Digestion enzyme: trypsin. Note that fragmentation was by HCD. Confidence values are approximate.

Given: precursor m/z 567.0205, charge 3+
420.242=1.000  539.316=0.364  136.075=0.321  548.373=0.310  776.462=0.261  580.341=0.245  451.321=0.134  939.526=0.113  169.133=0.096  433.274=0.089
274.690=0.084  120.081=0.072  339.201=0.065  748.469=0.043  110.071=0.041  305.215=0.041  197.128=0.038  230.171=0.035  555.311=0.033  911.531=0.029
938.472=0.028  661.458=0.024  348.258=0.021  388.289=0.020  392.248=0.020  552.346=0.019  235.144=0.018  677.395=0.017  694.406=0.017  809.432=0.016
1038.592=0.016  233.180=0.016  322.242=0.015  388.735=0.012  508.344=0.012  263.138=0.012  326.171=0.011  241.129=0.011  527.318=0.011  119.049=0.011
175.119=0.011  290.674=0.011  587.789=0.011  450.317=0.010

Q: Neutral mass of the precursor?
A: (m/z − 1.00728) × 3 = 1698.040 Da.

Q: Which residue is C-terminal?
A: Lysine (K)

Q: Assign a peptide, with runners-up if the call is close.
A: [TMTpro]-QFPVYVLPK[TMTpro]
ID confidence: 99%

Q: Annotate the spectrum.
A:
- y1, 451.321
- y2, 548.373
- y2++, 274.690
- y3, 661.458
- b1, 433.274
- b2, 580.341
- b3, 677.395
- b4, 776.462
- b5, 939.526
- b6, 1038.592
- a2, 552.346
- a4, 748.469
- a5, 911.531
- int(PV-CO), 169.133
- int(PV), 197.128
- int(VY-CO), 235.144
- int(VY), 263.138
- immonium F, 120.081
- immonium Y, 136.075
- whole tag, 305.215

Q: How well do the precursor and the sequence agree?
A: The calculated value is m/z 567.0195, and the resulting error is +1.8 ppm.

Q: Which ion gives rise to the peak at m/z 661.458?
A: m/z 661.458 is labelled y3, which refers to the last 3 residues (LPK), charge 1+.

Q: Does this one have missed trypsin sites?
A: None were missed.

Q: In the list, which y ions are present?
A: y1, y2 and y3.